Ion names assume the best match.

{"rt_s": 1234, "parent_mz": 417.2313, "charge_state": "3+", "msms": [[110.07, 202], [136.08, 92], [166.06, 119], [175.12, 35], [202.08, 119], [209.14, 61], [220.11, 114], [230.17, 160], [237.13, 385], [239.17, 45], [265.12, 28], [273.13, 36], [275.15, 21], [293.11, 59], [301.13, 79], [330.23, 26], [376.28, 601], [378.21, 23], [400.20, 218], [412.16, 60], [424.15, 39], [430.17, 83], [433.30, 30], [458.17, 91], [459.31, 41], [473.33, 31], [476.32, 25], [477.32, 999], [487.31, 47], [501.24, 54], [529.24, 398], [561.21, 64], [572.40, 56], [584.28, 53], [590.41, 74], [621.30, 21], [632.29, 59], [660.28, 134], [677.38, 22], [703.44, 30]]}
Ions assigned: 376.28 y1+ +K[TMT6plex], 477.32 y2+ +T, 239.17 y2++, 590.41 y3+ +I, 237.13 b2+ +VH, 400.20 b3+ +Y, 529.24 b4+ +E, 660.28 b5+ +M, 459.31 y2-H2O+, 572.40 y3-H2O+, 703.44 y4-H2O+, 209.14 a2+, 501.24 a4+, 632.29 a5+, 265.12 int. YE-CO, 273.13 int. HY-CO, 293.11 int. YE, 301.13 int. HY, 412.16 int. HYE-H2O, 424.15 int. YEM, 430.17 int. HYE, 561.21 int. HYEM, 110.07 imm(H), 136.08 imm(Y), 230.17 whole tag
Top candidate: VHYEMITK[TMT6plex]
Match confidence: secure
Modifications: a TMT 6/10/11-plex tag on K8
Elemental formula: C54[13C]4H93N12[15N]O15S
Precursor error: -1.5 ppm
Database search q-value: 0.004

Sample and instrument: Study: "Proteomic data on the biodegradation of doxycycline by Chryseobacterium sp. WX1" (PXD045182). The sample comes from Chryseobacterium sp. P567. Recorded for this sample: strain: WX1; material: cells; time: 24 h; medium: doxycycline degradation medium. Digested with trypsin. Run on Orbitrap Exploris 480, fragmented with HCD.